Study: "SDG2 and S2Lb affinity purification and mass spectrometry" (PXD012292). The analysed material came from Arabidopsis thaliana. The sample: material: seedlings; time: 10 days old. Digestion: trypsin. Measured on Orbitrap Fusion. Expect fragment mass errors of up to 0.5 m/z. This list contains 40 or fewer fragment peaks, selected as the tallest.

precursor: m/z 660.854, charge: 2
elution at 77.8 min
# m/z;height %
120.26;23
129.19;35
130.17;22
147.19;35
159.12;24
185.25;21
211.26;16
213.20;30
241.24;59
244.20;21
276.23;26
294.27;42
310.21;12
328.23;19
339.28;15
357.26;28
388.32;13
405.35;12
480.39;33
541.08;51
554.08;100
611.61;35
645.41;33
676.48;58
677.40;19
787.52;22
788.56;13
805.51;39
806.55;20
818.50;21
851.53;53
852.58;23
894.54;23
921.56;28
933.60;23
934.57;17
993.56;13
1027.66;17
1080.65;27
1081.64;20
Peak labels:
immonium F	120.26
y1-18	129.19
y1	147.19
immonium W	159.12
a2	213.20
b2	241.24
y2-18	276.23
y2	294.27
b3	388.32
y3	480.39
y8(2+)	541.08
b5	645.41
y5	676.48
y5 isotope	677.40
y6-18	787.52
y6-18 isotope	788.56
y6	805.51
y6 isotope	806.55
y7	933.60
y7 isotope	934.57
b8	1027.66
y8	1080.65
y8 isotope	1081.64
Proposed peptides:
1. (+26.02)-VDFKEPVWFK	likely